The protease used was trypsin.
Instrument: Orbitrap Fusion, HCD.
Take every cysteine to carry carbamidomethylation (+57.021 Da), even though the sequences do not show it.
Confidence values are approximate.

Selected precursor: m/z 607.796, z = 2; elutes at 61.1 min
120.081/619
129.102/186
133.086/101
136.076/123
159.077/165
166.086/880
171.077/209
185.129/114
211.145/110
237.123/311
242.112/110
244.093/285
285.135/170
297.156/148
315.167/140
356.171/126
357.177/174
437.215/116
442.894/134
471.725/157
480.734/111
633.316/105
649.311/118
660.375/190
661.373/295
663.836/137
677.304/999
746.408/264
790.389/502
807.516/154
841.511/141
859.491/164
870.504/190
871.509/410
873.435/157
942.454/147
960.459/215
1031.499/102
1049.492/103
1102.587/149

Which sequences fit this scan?
FHATGYITSAF (99%)

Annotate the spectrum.
- b6, 677.30
- y1, 166.09
- immonium F, 120.08
- b7, 790.39
- y2, 237.12
- b9-H2O, 960.46
- b2, 285.14
- TG internal, 159.08
- b3, 356.17
- immonium Y, 136.08
- a6, 649.31
- b8-H2O²⁺, 437.22
- b9-H2O²⁺, 480.73
- b10-H2O, 1031.50

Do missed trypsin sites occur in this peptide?
Zero.

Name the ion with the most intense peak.
Assignment for m/z 677.304: b6, i.e. the first 6 residues (FHATGY), charge 1+.